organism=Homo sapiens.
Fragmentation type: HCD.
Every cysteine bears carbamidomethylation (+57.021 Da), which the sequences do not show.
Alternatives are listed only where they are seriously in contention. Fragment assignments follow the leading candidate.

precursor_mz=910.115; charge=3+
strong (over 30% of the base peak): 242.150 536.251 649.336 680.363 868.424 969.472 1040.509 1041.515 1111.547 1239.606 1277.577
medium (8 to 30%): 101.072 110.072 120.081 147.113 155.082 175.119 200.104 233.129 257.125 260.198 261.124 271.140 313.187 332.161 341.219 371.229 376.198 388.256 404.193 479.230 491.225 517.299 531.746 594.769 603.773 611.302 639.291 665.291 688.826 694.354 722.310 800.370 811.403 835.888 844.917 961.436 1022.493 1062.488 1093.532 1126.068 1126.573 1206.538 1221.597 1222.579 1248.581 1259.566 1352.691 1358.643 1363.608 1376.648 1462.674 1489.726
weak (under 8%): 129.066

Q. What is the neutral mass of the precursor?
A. 2727.323 Da, obtained as 3 × (m/z − 1.00728).

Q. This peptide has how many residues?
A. It contains 29 residues.

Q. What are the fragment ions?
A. y1 +K (147.113), y2 +L (260.198), y3 +Q (388.256), y4 +E (517.299), y5 +Y (680.363), y6 +M (811.403), y7 +G (868.424), y8 +T (969.472), y9 +A (1040.509), y10 +A (1111.547), y11 +Q (1239.606), y12 +L (1352.691), b2 +GA (129.066), b3 +A (200.104), b4 +G (257.125), b5 +F (404.193), b6 +S (491.225), b8 +SS (665.291), b9 +G (722.310), b12 +PAA (961.436), b13 +T (1062.488), b15 +SG (1206.538), b16 +A (1277.577), b17 +V (1376.648), b18 +L (1489.726), y3-NH3 (371.229), y9-H2O (1022.493), y10-H2O (1093.532), y11-H2O (1221.597), y11-NH3 (1222.579), y11-H2O++ (611.302), b16-H2O (1259.566), b17-H2O (1358.643), a2 (101.072), a5 (376.198), internal-GP (155.082), internal-LQ (242.150), internal-QAA (271.140), internal-LQA (313.187), internal-VLQ (341.219), imm(F) (120.081), y9 13C (1041.515)

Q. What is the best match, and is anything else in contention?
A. {"GAAGFSSSGPAATSGAVLQAATGMYEQLK": "confident"}